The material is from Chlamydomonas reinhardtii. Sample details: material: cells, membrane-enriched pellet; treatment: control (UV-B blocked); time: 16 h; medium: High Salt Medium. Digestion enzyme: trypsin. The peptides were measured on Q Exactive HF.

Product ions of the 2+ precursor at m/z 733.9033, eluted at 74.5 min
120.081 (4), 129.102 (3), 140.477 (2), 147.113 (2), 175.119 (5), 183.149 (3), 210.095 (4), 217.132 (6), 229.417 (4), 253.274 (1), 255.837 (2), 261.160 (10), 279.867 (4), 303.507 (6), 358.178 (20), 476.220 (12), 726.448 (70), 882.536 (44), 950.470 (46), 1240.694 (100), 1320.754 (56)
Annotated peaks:
175.119: y1
726.448: y6
882.536: y8
1240.694: y11
1320.754: y12-NH3
120.081: F immonium
Rank 1: EPPFNGVPLLEVR - fairly confident
Mods: none; Calculated monoisotopic mass: 1465.7929 Da; Error: -0.6 ppm; Matched intensity: 69%; Bond coverage: 4 of 12; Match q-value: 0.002; From protein: Protein kinase domain-containing protein (CHLRE_08g384900v5, A0A2K3DIA9); Residues: 237-249; Organism: Chlamydomonas reinhardtii; Precursor neutral mass: 1465.792 Da; Order not shown by the fragments: E1-P2, P3-N5, G6-V7, P8-V12